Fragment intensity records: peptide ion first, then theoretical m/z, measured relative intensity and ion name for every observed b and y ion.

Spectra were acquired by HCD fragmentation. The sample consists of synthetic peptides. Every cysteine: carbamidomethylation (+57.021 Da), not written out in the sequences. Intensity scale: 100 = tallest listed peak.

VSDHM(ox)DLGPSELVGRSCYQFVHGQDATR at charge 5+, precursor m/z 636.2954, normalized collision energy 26
175.119 / 6.9 <y1>
187.108 / 7.6 <b2>
276.167 / 1.3 <y2>
347.204 / 14.0 <y3>
351.132 / 23.2 <b6^2+>
392.688 / 37.0 <y7^2+>
407.674 / 6.3 <b7^2+>
436.184 / 11.9 <b8^2+>
439.194 / 2.9 <b4>
442.223 / 7.5 <y8^2+>
462.231 / 2.8 <y4>
484.711 / 6.3 <b9^2+>
515.757 / 7.4 <y9^2+>
528.227 / 6.0 <b10^2+>
537.259 / 1.5 <b15^3+>
575.602 / 2.3 <y14^3+>
579.786 / 2.4 <y10^2+>
586.229 / 3.0 <b5>
592.748 / 9.9 <b11^2+>
594.609 / 52.6 <y15^3+>
627.632 / 100.0 <y16^3+>
647.311 / 32.3 <y6>
649.290 / 5.0 <b12^2+>
661.318 / 3.3 <y11^2+>
665.327 / 86.0 <y17^3+>
698.824 / 2.4 <b13^2+>
701.256 / 32.4 <b6>
708.341 / 55.9 <y18^3+>
737.352 / 90.5 <y19^3+>
741.333 / 10.3 <y12^2+>
769.703 / 75.3 <y20^3+>
784.370 / 29.9 <y7>
788.710 / 59.9 <y21^3+>
814.340 / 23.0 <b7>
871.361 / 53.3 <b8>
883.438 / 5.7 <y8>
891.410 / 3.4 <y15^2+>
1030.506 / 3.1 <y9>
1105.524 / 2.0 <y19^2+>
1184.489 / 2.2 <b11>

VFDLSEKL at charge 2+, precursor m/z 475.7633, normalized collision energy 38
132.102 / 11.3 <y1>
247.144 / 22.4 <b2>
260.197 / 100.0 <y2>
362.171 / 19.5 <b3>
389.239 / 17.8 <y3>
476.271 / 47.2 <y4>
589.356 / 25.5 <y5>
704.383 / 38.2 <y6>
851.451 / 23.7 <y7>

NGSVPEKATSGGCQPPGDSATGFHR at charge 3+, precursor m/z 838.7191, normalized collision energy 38
172.072 / 33.2 <b2>
175.119 / 33.1 <y1>
259.104 / 30.4 <b3>
312.178 / 8.5 <y2>
459.246 / 5.2 <y3>
516.268 / 14.8 <y4>
522.747 / 44.7 <y10^2+>
571.273 / 84.3 <y11^2+>
617.315 / 13.1 <y5>
688.353 / 12.0 <y6>
775.385 / 65.6 <y7>
783.400 / 5.3 <b8>
870.386 / 10.1 <b18^2+>
890.411 / 14.4 <y8>
947.433 / 30.1 <y9>
971.479 / 4.9 <b10>
1028.455 / 8.3 <b22^2+>
1044.486 / 100.0 <y10>
1101.990 / 5.5 <b23^2+>
1141.538 / 92.8 <y11>

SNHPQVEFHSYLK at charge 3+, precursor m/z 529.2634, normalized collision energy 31
147.113 / 55.9 <y1>
202.082 / 16.7 <b2>
218.601 / 0.7 <b4^2+>
260.197 / 20.8 <y2>
282.630 / 6.5 <b5^2+>
324.179 / 30.8 <y5^2+>
332.164 / 2.2 <b6^2+>
339.141 / 72.6 <b3>
396.685 / 4.9 <b7^2+>
397.713 / 33.7 <y6^2+>
423.260 / 13.0 <y3>
436.194 / 3.4 <b4>
462.235 / 36.8 <y7^2+>
470.220 / 0.8 <b8^2+>
510.292 / 52.0 <y4>
511.769 / 3.5 <y8^2+>
538.749 / 21.5 <b9^2+>
564.253 / 26.8 <b5>
575.798 / 5.3 <y9^2+>
582.265 / 35.0 <b10^2+>
624.325 / 100.0 <y10^2+>
647.351 / 29.7 <y5>
663.321 / 18.0 <b6>
663.797 / 11.5 <b11^2+>
692.854 / 14.1 <y11^2+>
720.339 / 6.6 <b12^2+>
792.363 / 22.2 <b7>
794.420 / 24.7 <y6>
923.462 / 18.5 <y7>
939.432 / 13.1 <b8>
1022.531 / 24.0 <y8>
1150.589 / 5.2 <y9>
1247.642 / 2.4 <y10>

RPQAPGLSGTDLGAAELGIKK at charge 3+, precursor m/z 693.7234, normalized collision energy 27
147.113 / 8.8 <y1>
254.161 / 3.5 <b2>
275.208 / 13.7 <y2>
360.711 / 3.8 <b7^2+>
379.742 / 3.5 <y7^2+>
382.220 / 4.7 <b3>
388.292 / 2.4 <y3>
404.227 / 11.4 <b8^2+>
415.261 / 6.2 <y8^2+>
432.738 / 3.3 <b9^2+>
443.771 / 19.2 <y9^2+>
445.313 / 13.6 <y4>
453.257 / 21.8 <b4>
483.262 / 10.0 <b10^2+>
500.314 / 26.6 <y10^2+>
540.775 / 56.0 <b11^2+>
557.827 / 11.9 <y11^2+>
597.317 / 17.0 <b12^2+>
607.331 / 13.3 <b6>
608.351 / 11.8 <y12^2+>
625.828 / 40.2 <b13^2+>
636.862 / 10.2 <y13^2+>
661.347 / 20.8 <b14^2+>
680.378 / 12.6 <y14^2+>
687.440 / 16.5 <y6>
696.865 / 8.3 <b15^2+>
720.415 / 41.3 <b7>
758.477 / 35.6 <y7>
761.386 / 9.8 <b16^2+>
807.447 / 18.7 <b8>
813.957 / 3.5 <y17^2+>
829.514 / 25.1 <y8>
846.439 / 9.1 <b18^2+>
864.469 / 15.6 <b9>
886.536 / 100.0 <y9>
902.981 / 5.6 <b19^2+>
965.516 / 6.5 <b10>
999.620 / 19.0 <y10>
1080.543 / 44.2 <b11>
1114.647 / 13.6 <y11>
1193.627 / 6.1 <b12>
1215.694 / 2.5 <y12>
1250.649 / 2.1 <b13>
1272.716 / 4.0 <y13>
1359.748 / 2.7 <y14>

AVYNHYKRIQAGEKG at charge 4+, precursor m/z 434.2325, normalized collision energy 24
171.113 / 5.1 <b2>
204.134 / 0.5 <y2>
383.884 / 0.4 <y10^3+>
429.570 / 3.3 <y11^3+>
429.743 / 0.6 <y8^2+>
461.235 / 0.2 <y5>
467.585 / 4.0 <y12^3+>
467.918 / 2.7 <b12^3+>
493.791 / 1.3 <y9^2+>
510.932 / 0.8 <b13^3+>
521.939 / 100.0 <y13^3+>
554.962 / 19.4 <y14^3+>
575.322 / 2.5 <y10^2+>
643.852 / 3.7 <y11^2+>
700.873 / 1.1 <y12^2+>
701.373 / 0.7 <b12^2+>
782.405 / 0.3 <y13^2+>

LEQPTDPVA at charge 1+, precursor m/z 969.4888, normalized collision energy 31
243.134 / 29.0 <b2>
286.176 / 57.4 <y3>
371.193 / 59.8 <b3>
401.203 / 28.3 <y4>
599.304 / 100.0 <y6>
684.320 / 17.9 <b6>
727.362 / 14.5 <y7>